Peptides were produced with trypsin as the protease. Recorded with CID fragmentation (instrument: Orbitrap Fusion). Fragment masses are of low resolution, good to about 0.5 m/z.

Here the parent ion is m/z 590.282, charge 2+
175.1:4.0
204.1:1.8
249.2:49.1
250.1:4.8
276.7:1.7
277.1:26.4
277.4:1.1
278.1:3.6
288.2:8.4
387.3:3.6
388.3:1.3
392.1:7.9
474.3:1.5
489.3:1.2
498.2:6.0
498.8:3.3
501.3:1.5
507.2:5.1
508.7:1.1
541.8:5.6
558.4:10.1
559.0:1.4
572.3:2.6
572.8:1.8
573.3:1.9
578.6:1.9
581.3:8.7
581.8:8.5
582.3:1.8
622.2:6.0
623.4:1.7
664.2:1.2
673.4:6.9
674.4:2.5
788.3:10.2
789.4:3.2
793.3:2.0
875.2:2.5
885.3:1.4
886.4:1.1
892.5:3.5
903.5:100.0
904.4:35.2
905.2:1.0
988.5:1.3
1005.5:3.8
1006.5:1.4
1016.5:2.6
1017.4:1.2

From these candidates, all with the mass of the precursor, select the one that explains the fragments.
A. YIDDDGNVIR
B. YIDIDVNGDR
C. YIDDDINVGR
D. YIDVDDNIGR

Candidate A, YIDDDGNVIR. Ion types: b and y; matched: 17 for A, 8 for B, 12 for C and 8 for D.

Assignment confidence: high
Peak assignments:
175.1 y1 +R
288.2 y2 +I
387.3 y3 +V
501.3 y4 +N
558.4 y5 +G
673.4 y6 +D
788.3 y7 +D
903.5 y8 +D
1016.5 y9 +I
277.1 b2 +YI
392.1 b3 +D
507.2 b4 +D
622.2 b5 +D
793.3 b7 +GN
892.5 b8 +V
1005.5 b9 +I
249.2 a2
581.3 prec-H2O++
388.3 y3 M+1
623.4 b5 M+1
674.4 y6 M+1
789.4 y7 M+1
904.4 y8 M+1
1006.5 b9 M+1
1017.4 y9 M+1